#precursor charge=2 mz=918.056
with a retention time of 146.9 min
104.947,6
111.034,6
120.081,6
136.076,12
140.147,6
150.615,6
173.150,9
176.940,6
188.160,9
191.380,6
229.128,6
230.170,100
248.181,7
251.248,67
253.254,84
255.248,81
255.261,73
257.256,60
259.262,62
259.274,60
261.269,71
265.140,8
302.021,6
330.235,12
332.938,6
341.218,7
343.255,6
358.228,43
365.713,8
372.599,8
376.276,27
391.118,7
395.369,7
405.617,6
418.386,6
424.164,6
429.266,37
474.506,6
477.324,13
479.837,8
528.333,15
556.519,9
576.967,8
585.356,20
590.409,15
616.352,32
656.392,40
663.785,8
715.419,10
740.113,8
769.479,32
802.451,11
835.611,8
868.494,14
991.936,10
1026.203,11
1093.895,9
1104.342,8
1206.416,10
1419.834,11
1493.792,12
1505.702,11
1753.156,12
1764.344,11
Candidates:
* (+229.16)-QAVGALVVYDITK(+229.16) [very strong, 99%]
PTMs: a TMT 6/10/11-plex tag on the N-terminus and a TMT 6/10/11-plex tag on K13
Calculated monoisotopic mass: 1834.0970 Da
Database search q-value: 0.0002
Organism: Mytilus galloprovincialis
Measured neutral mass: 1834.097 Da
Peak identities: 136.076 immonium Y, 230.170 intact tag, 330.235 a1, 341.218 int(VGAL), 358.228 b1, 376.276 y1, 429.266 b2, 477.324 y2, 528.333 b3, 585.356 b4, 590.409 y3, 656.392 b5, 769.479 b6, 868.494 y5

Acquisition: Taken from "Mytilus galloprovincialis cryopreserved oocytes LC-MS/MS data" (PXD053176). Taxonomy: Mytilus galloprovincialis. The sample: material: oocytes; multiplexed conditions: seawater control, DMSO 1.5 M, ethylene glycol 1.5 M, each cryoprotectant with flash freezing or monitored slow freezing; fraction: 6. Proteins were cut into peptides with trypsin. Acquisition instrument: LTQ Orbitrap Elite.